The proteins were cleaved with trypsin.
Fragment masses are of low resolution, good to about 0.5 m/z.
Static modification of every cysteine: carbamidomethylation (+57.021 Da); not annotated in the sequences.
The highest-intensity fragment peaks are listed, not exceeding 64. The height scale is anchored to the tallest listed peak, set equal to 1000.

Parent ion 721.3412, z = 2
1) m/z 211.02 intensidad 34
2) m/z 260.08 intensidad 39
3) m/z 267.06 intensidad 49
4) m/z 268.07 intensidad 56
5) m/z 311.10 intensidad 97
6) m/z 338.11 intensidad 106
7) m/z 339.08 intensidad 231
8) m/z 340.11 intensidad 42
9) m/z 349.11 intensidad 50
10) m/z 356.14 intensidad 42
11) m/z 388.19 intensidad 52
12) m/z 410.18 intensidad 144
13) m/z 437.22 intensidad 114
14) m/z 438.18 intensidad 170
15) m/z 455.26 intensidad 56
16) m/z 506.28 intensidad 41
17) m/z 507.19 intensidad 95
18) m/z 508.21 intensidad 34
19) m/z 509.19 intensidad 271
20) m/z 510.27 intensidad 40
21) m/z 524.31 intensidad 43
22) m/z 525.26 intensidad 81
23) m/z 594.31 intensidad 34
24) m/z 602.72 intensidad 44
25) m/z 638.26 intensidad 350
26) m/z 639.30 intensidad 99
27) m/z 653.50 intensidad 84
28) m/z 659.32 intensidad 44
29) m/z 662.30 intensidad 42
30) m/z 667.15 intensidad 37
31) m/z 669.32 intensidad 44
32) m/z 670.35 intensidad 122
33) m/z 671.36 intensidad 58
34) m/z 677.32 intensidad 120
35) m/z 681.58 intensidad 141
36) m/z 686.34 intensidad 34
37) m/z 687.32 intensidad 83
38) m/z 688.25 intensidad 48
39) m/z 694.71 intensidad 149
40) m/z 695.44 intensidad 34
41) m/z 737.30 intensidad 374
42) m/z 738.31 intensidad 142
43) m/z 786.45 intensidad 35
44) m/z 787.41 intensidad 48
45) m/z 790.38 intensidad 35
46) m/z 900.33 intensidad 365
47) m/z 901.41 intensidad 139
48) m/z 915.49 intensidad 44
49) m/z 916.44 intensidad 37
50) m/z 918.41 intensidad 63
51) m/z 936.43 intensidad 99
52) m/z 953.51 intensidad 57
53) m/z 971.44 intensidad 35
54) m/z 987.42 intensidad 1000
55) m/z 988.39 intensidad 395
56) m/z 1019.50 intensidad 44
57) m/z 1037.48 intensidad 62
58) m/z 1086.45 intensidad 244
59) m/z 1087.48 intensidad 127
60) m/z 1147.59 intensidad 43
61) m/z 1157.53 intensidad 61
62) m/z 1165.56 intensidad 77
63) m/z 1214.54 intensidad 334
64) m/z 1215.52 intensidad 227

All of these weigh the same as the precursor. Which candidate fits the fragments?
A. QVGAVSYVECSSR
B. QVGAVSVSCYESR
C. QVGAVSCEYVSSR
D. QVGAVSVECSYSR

Selected: A, QVGAVSYVECSSR. Matching the b and y ions to the spectrum gives 11 for A, 7 for B, 8 for C and 7 for D.

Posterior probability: 0.99
Matched peaks:
211.02 b2-17
267.06 b3-18
268.07 b3-17
338.11 b4-18
339.08 b4-17
349.11 y3
356.14 b4
437.22 b5-18
438.18 b5-17
455.26 b5
509.19 y4
510.27 y4 isotope
524.31 b6-18
525.26 b6-17
638.26 y5
639.30 y5 isotope
677.32 a7
687.32 b7-18
737.30 y6
738.31 y6 isotope
786.45 b8-18
787.41 b8-17
900.33 y7
901.41 y7 isotope
915.49 b9-18
987.42 y8
988.39 y8 isotope
1086.45 y9
1087.48 y9 isotope
1157.53 y10
1214.54 y11
1215.52 y11 isotope